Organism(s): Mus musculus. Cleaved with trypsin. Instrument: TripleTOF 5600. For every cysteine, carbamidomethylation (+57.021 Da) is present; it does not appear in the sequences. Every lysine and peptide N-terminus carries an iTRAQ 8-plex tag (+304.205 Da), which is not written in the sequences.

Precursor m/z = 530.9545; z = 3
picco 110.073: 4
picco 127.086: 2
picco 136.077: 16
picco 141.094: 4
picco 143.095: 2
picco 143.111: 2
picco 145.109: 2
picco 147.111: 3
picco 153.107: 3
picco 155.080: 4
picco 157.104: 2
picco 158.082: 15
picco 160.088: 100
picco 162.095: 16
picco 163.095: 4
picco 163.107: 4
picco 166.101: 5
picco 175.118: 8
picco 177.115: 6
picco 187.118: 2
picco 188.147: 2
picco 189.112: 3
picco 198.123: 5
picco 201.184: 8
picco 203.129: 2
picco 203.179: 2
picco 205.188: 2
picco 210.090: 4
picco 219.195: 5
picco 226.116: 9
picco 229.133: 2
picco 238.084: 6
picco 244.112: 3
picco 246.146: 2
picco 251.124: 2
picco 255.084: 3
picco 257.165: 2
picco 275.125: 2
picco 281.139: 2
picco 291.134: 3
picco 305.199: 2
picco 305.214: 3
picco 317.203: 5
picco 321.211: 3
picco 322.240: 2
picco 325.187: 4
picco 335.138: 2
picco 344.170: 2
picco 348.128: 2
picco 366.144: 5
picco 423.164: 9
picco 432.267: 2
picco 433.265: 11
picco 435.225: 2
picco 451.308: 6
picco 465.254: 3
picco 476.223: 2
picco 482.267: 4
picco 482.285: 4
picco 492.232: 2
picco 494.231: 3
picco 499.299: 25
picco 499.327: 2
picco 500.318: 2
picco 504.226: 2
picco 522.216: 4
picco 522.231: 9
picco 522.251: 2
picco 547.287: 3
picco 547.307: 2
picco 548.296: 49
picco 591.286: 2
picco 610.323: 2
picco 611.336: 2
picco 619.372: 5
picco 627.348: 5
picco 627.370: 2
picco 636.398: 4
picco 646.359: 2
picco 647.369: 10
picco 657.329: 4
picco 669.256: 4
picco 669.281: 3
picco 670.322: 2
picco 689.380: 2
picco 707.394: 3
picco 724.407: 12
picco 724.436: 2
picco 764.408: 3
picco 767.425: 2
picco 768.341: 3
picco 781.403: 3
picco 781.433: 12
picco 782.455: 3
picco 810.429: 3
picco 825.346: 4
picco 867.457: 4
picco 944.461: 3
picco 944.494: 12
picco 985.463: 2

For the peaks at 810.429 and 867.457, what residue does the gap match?
Subtraction gives 57.028, which matches the residue mass of glycine (G) (57.021).

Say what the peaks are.
175.12 = y1, 499.30 = y4, 627.35 = y5, 724.41 = y6, 781.43 = y7, 944.49 = y8, 433.27 = b1, 548.30 = b2, 647.37 = b3, 810.43 = b4, 867.46 = b5, 257.17 = y2-17, 482.27 = y4-17, 610.32 = y5-17, 707.39 = y6-17, 764.41 = y7-17, 619.37 = a3, 325.19 = internal-PQV, 136.08 = Y immonium, 305.21 = whole tag

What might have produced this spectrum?
QDVYGPQPQVR - firm